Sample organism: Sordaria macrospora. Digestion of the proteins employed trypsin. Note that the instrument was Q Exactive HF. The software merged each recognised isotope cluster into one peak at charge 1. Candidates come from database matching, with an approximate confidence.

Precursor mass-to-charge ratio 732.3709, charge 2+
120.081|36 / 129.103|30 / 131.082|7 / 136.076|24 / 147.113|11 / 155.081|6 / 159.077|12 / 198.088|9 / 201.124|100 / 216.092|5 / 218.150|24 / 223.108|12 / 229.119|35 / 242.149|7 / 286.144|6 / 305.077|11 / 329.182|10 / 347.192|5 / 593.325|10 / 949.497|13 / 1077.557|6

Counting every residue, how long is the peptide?
15 residues long.

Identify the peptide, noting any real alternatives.
DLGTGAGEAVFVEAK (0.99)

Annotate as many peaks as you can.
- imm F, 120.08
- y1-H2O, 129.10
- int GT-CO, 131.08
- y1, 147.11
- int GT, 159.08
- a2, 201.12
- y2, 218.15
- b2, 229.12
- b3, 286.14
- y3-H2O, 329.18
- y3, 347.19
- y5, 593.33
- y9, 949.50
- y11, 1077.56

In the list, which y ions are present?
y1, y2, y3, y5, y9 and y11.

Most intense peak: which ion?
m/z 201.124 is labelled a2, which refers to the first 2 residues (DL), charge 1+, minus CO.

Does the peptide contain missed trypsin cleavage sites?
No site was missed.